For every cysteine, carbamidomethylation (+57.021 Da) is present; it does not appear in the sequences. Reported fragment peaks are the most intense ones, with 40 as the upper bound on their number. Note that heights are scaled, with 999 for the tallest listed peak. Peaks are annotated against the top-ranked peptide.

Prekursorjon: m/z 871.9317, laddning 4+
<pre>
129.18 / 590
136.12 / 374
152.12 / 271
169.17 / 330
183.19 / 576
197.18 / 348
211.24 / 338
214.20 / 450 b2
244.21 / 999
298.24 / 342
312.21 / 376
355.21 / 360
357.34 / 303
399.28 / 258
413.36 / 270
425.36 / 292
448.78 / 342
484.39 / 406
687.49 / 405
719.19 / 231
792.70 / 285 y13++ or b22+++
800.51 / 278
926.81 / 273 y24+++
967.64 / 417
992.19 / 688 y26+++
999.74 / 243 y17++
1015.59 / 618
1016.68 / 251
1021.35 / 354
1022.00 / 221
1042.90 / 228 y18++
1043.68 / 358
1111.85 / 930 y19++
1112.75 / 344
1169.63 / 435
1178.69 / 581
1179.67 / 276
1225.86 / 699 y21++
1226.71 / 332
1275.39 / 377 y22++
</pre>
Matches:
* VNPLSPVDLVIDHSVTVDRFGDDEAFEENVR picked at isotope +1	0.25
* VNPLSPVDLVIDHSVTVDRFGDDEAFEEN[Deamidated]VR	0.10
* anything else	0.65
Precursor neutral mass: 3483.698 Da (M+1 peak)

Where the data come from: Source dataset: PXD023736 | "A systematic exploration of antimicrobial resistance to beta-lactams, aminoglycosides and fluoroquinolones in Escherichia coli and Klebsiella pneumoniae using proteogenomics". Organism of origin: Escherichia coli. Clinical Escherichia coli and Klebsiella pneumoniae isolates were profiled by whole genome sequencing, broth microdilution susceptibility testing and shotgun proteomics to see which antimicrobial resistance proteins can be detected by LC-MS/MS and explain resistance to beta-lactams, aminoglycosides and fluoroquinolones. Protein abundances, including porins, were compared between resistant and susceptible isolates. Proteolysis was carried out with trypsin. Fragmentation: HCD; instrument: Orbitrap Fusion Lumos. Fragment tolerance: 0.5 m/z.